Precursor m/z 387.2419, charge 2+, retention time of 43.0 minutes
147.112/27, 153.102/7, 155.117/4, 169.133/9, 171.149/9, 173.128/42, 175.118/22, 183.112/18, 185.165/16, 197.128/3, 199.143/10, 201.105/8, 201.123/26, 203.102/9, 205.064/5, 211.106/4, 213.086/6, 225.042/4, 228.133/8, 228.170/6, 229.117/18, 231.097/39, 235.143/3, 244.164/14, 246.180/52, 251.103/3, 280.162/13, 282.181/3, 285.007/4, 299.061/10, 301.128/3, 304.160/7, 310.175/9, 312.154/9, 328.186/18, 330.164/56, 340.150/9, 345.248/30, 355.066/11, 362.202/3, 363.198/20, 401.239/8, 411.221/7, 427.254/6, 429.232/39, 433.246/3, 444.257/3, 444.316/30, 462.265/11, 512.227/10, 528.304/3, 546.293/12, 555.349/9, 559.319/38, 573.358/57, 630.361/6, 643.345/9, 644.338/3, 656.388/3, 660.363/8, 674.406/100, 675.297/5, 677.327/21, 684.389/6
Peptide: VTEVVVK (very high)
Molecular formula: C35H64N8O11
Error: -0.3 ppm
Intensity explained: 67%
Precursor neutral mass: 772.469 Da
Peak labels: y1 at 147.112 | y2 at 246.180 | y3 at 345.248 | y4 at 444.316 | y5 at 573.358 | y6 at 674.406 | b2 at 201.123 | b3 at 330.164 | b4 at 429.232 | b5 at 528.304 | y2-H2O at 228.170 | y5-H2O at 555.349 | y6-H2O at 656.388 | b2-H2O at 183.112 | b3-H2O at 312.154 | b4-H2O at 411.221 | a2 at 173.128 | a4 at 401.239 | int. VV-CO at 171.149 | int. VV at 199.143 | int. TE-CO at 203.102 | int. EV-H2O at 211.106 | int. TE-H2O at 213.086 | int. EV at 229.117 | int. TE at 231.097 | int. EVV-H2O at 310.175 | int. EVV at 328.186 | int. EVVV at 427.254

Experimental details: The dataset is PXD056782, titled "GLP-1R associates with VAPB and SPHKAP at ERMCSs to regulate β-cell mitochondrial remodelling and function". Sample from Rattus norvegicus. Conditions of this sample: material: beta cell line (insulinoma cells); extract: anti-FLAG co-immunoprecipitate, on-bead tryptic digest. Proteolysis: trypsin. The instrument in this experiment was Q Exactive; ions were fragmented by HCD.